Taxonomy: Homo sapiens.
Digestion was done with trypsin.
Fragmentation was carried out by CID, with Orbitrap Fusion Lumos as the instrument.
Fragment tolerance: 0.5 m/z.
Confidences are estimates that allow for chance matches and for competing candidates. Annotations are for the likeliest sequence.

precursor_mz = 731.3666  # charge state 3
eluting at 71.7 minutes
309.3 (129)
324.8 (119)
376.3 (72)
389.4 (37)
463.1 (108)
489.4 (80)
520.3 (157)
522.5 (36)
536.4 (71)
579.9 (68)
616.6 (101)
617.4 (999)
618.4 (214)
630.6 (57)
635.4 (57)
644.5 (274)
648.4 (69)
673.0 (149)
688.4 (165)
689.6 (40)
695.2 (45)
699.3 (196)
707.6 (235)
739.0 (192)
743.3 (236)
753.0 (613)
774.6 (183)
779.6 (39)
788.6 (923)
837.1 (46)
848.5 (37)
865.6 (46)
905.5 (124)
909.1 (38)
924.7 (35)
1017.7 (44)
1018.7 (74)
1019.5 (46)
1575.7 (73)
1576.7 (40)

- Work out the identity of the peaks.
  * 376.3 = y1
* 520.3 = y3
* 617.4 = y4
* 309.3 = y4 2+
* 688.4 = y5
* 848.5 = y6
* 905.5 = y7
* 648.4 = b3
* 324.8 = b3 2+
* 389.4 = b4 2+
* 463.1 = b5 2+
* 536.4 = b6 2+
* 579.9 = b7 2+
* 644.5 = b8 2+
* 673.0 = b9 2+
* 753.0 = b10 2+
* 1575.7 = b11
* 788.6 = b11 2+
* 837.1 = b12 2+
* 865.6 = b13 2+
* 909.1 = b14 2+
* 699.3 = y11-H2O 2+
* 779.6 = b11-H2O 2+
* 618.4 = y4 isotope
* 1576.7 = b11 isotope

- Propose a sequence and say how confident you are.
  (tmt)-RFDEFFSEGC(cam)APGSK(tmt), 99%